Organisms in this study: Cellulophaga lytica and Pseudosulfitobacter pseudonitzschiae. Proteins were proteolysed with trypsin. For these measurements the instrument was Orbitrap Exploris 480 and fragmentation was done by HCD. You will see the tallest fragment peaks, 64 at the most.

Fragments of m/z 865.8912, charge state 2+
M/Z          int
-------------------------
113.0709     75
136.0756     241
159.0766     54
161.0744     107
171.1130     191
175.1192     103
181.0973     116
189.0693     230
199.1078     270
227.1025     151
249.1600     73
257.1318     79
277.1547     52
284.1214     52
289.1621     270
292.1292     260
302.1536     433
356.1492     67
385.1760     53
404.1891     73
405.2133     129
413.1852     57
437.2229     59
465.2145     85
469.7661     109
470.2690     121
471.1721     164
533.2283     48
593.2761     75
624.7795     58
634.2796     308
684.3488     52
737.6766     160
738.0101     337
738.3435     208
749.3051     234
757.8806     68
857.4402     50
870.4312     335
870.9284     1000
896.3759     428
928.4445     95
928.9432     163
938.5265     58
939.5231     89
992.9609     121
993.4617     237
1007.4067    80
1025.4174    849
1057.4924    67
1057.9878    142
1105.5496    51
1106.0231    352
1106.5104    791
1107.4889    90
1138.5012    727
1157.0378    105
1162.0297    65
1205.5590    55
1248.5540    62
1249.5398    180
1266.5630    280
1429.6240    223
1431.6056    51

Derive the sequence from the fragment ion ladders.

With a charge of 2+, the precursor at m/z 865.8912 amounts to 1729.768 Da as a neutral molecule.

The y ladder begins at 19.018 (water plus a proton) and is read from the C-terminus:
y1 175.1192: +156.1014 = R
y2 289.1621: +114.0429 = N
y3 404.1891: +115.0270 = D
y4 533.2283: +129.0392 = E
y5 634.2796: +101.0513 = T
y6 749.3051: +115.0255 = D
y7 896.3759: +147.0708 = F
y8 1025.4174: +129.0415 = E
y9 1138.5012: +113.0838 = L/I
y10 1266.5630: +128.0618 = Q
y11 1429.6240: +163.0610 = Y
Intact peptide (MH+) less the final y ion: 301.15 = a gap of unknown composition

Here is the b series, read from the N-terminus and starting from a proton (1.007):
b2 189.0693: +188.0620 = a gap that fits G + M, or S + T (order open)
b3 302.1536: +113.0843 = L/I
b4 465.2145: +163.0609 = Y
b5 593.2761: +128.0616 = Q

That gives <gap 188.0620>LYQLEFDTEDNR; these steps do not settle the rest. I and L are not distinguished.

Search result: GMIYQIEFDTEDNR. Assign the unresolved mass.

Gap 188.0620 -> GM (188.062)
Total: 1729.762 Da calculated, 1729.768 Da from the precursor.

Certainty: 99%
Marked peaks: {"136.08": "imm(Y)", "161.07": "a_2", "175.12": "y_1", "189.07": "b_2", "249.16": "internal-IY-CO", "277.15": "internal-IY", "289.16": "y_2", "292.13": "internal-YQ", "302.15": "b_3", "404.19": "y_3", "405.21": "internal-IYQ", "437.22": "a_4", "465.21": "b_4", "533.23": "y_4", "593.28": "b_5", "624.78": "y_10-H2O 2+", "634.28": "y_5", "749.31": "y_6", "896.38": "y_7", "1007.41": "y_8-H2O", "1025.42": "y_8", "1138.50": "y_9", "1248.55": "y_10-H2O", "1249.54": "y_10-NH3", "1266.56": "y_10", "1429.62": "y_11"}